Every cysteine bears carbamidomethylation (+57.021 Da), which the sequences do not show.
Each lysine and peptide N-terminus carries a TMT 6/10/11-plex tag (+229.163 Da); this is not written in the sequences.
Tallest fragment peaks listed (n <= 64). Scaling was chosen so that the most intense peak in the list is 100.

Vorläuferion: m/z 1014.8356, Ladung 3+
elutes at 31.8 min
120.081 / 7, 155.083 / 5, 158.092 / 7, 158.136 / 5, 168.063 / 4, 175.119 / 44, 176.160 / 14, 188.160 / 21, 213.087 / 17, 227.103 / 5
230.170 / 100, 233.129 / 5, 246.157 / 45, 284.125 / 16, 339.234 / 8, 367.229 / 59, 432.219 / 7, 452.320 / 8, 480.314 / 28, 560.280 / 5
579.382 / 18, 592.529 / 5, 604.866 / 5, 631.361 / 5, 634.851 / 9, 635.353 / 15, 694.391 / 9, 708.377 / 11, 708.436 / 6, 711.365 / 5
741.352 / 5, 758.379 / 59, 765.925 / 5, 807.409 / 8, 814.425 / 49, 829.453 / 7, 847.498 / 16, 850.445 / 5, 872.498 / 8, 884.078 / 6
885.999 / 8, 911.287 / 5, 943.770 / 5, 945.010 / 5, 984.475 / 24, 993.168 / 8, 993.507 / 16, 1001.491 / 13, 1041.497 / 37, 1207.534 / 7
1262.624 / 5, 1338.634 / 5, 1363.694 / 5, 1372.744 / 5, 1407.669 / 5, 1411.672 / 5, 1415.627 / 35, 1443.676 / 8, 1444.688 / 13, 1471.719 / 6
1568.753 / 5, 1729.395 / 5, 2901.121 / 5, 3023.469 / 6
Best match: HIVERPYSGFPDASSEGPEPTQGEAR (99%)
Modified residues: only the fixed ones | Chemical formula: C129[13C]4H201N36[15N]O45 | Monoisotopic mass: 3041.4682 Da | Precursor error: +5.5 ppm | Share of listed intensity explained: 66% | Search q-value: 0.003 | Peptide ends: one end was not made by the enzyme | Order taken from the database: E4-G9, F10-D12, A13-E16, P18-E19, P20-T21, G23-E24
Annotated peaks:
175.119 → y1
246.157 → y2
432.219 → y4
560.280 → y5
758.379 → y7
984.475 → y9
1041.497 → y10
1338.634 → y25(2+)
367.229 → b1
480.314 → b2
579.382 → b3
634.851 → b9(2+)
814.425 → b12(2+)
1001.491 → b16(2+)
158.092 → y1-NH3
741.352 → y7-NH3
847.498 → b5-NH3
339.234 → a1
452.320 → a2
155.083 → internal-GP
213.087 → internal-PD
227.103 → internal-PE
284.125 → internal-PDA
120.081 → immonium F
230.170 → intact tag

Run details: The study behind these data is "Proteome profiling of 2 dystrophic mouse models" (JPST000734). The sample analysed here came from Mus musculus. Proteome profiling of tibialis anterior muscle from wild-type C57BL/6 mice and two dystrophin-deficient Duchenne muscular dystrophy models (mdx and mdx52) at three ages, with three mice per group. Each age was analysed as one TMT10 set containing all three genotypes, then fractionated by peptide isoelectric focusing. Sample conditions: strain: C57BL/6 background; material: tibialis anterior muscle; health: mixed: healthy and Duchenne muscular dystrophy models; time: 80 weeks of age; multiplexed genotypes: wild type, mdx, mdx52 (3 mice each); fraction: IEF fraction 54. Digestion protease: trypsin. Data were collected with HCD fragmentation on Q Exactive.